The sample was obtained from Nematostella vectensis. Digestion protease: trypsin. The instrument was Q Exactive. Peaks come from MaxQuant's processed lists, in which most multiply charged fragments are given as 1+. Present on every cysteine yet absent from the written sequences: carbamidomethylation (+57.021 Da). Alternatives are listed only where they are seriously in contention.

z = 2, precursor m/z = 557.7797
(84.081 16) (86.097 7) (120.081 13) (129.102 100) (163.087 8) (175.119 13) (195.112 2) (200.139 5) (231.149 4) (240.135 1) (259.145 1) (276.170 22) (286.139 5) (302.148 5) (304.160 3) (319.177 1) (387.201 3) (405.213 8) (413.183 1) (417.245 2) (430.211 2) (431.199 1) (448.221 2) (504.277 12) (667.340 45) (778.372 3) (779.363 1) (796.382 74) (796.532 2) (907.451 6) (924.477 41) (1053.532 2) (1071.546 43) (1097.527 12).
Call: [Carbamyl]-FKEYSIER
Confidence in the match: 0.75
Assigned peaks:
(84.081 16)[immonium K-NH3] (86.097 7)[immonium L/I] (120.081 13)[immonium F] (129.102 100)[?] (163.087 8)[a1] (175.119 13)[y1] (195.112 2)[?] (200.139 5)[?] (231.149 4)[?] (240.135 1)[?] (259.145 1)[?] (276.170 22)[?] (286.139 5)[?] (302.148 5)[b2-NH3] (304.160 3)[y2] (319.177 1)[b2] (387.201 3)[?] (405.213 8)[?] (413.183 1)[?] (417.245 2)[y3] (430.211 2)[b3-H2O] (431.199 1)[?] (448.221 2)[b3] (504.277 12)[y4] (667.340 45)[y5] (778.372 3)[y6-H2O] (779.363 1)[y6-NH3] (796.382 74)[y6] (796.532 2)[?] (907.451 6)[y7-NH3] (924.477 41)[y7] (1053.532 2)[?] (1071.546 43)[?] (1097.527 12)[?].